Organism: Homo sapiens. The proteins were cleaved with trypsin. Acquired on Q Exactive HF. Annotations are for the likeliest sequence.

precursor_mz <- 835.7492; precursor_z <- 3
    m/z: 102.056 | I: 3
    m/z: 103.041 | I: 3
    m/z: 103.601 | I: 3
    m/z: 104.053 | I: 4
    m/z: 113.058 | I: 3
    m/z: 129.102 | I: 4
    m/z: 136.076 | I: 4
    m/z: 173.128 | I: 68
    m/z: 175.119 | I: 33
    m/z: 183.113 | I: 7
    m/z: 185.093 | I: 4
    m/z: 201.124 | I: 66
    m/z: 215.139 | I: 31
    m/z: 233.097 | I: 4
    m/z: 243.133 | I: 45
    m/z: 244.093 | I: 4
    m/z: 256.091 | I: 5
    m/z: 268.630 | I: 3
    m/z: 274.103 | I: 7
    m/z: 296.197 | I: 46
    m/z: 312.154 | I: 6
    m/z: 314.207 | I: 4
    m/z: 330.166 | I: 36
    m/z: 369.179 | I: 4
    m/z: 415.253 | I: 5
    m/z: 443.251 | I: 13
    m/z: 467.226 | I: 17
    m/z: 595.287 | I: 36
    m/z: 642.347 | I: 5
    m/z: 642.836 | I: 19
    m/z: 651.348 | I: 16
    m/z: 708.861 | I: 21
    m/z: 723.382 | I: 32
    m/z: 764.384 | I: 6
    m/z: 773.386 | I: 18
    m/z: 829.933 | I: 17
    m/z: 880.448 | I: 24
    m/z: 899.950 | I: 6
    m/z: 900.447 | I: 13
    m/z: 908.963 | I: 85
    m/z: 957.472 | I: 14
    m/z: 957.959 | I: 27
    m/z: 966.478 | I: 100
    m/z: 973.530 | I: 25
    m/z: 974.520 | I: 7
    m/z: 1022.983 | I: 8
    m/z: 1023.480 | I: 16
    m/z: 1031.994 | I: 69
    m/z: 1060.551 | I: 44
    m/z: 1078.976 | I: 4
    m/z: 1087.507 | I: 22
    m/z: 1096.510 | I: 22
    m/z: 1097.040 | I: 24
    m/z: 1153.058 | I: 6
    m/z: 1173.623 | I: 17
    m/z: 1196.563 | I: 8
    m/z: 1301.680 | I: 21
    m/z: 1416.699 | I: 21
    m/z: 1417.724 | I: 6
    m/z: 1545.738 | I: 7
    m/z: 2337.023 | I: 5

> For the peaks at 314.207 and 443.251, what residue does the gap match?
The step is 129.044; glutamate (E) has residue mass 129.043 and matches it.

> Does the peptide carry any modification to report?
Yes - deamidation on N6.

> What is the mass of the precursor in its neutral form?
2504.226 Da; that is (m/z − 1.00728) times 3.

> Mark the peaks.
102.056: E immonium, 104.053: M immonium, 136.076: Y immonium, 173.128: a2, 175.119: y1, 183.113: b2-H2O, 201.124: b2, 215.139: internal TL, 243.133: internal IE, 244.093: internal DQ, 256.091: internal N(deam)GT-H2O, 274.103: internal N(deam)GT, 296.197: b3-H2O, 312.154: internal SIE-H2O, 314.207: b3, 330.166: internal SIE, 415.253: a4, 443.251: b4, 467.226: y3, 595.287: y4, 642.347: y10-H2O++, 642.836: y10-NH3++, 651.348: y10++, 708.861: y11++, 723.382: y5, 764.384: y12-H2O++, 773.386: y12++, 829.933: y13++, 880.448: y14++, 899.950: y15-H2O++, 900.447: y15-NH3++, 908.963: y15++, 957.472: y16-H2O++, 957.959: y16-NH3++, 966.478: y16++, 973.530: y7, 1022.983: y17-H2O++, 1023.480: y17-NH3++, 1031.994: y17++, 1060.551: y8, 1087.507: y18-H2O++, 1096.510: y18++, 1153.058: y19++, 1173.623: y9, 1196.563: y20++, 1301.680: y10, 1416.699: y11, 1545.738: y12

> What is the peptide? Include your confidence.
ISIEMN(deam)GTLEDQLSHLKQYER (confident)

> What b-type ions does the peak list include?
b2, b3 and b4.

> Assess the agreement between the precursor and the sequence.
The expected m/z is 835.7478, making the error +1.6 ppm.

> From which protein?
Alpha-actinin-4 (ACTN4, O43707), residues 675 to 695.

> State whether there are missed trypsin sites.
Cleavage was missed after K17, for a total of 1.